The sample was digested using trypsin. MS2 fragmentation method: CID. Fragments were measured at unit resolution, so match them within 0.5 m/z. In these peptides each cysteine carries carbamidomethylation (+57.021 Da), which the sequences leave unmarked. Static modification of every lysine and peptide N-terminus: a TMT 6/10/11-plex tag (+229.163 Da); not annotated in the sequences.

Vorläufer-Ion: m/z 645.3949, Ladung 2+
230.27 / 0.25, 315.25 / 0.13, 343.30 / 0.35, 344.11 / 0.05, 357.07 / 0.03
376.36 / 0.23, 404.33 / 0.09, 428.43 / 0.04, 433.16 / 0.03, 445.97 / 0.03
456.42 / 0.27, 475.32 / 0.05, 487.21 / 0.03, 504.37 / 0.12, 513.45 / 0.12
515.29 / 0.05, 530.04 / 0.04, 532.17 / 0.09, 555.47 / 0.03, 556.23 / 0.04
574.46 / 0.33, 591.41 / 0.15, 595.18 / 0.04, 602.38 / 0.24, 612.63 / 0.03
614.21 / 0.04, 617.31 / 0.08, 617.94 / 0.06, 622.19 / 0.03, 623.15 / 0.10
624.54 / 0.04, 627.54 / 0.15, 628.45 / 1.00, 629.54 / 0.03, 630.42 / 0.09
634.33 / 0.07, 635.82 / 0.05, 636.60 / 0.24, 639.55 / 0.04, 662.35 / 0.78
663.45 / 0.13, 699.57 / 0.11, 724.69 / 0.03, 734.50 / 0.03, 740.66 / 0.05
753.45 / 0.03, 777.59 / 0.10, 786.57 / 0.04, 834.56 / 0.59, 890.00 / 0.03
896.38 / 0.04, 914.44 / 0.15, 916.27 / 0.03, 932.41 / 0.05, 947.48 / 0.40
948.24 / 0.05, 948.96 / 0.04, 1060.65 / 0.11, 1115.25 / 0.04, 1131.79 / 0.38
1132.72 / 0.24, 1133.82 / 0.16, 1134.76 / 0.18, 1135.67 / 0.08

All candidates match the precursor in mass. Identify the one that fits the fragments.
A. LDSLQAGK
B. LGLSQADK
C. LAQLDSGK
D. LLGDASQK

D (LLGDASQK). The counts of b and y ions that match are 7 for A, 7 for B, 6 for C and 14 for D.

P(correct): 99%
Assignments: 315.25 = a1 | 343.30 = b1 | 376.36 = y1 | 428.43 = a2 | 456.42 = b2 | 504.37 = y2 | 513.45 = b3 | 591.41 = y3 | 628.45 = b4 | 629.54 = b4 iso1 | 636.60 = precursor-H2O++ | 662.35 = y4 | 663.45 = y4 iso1 | 699.57 = b5 | 777.59 = y5 | 786.57 = b6 | 834.56 = y6 | 914.44 = b7 | 947.48 = y7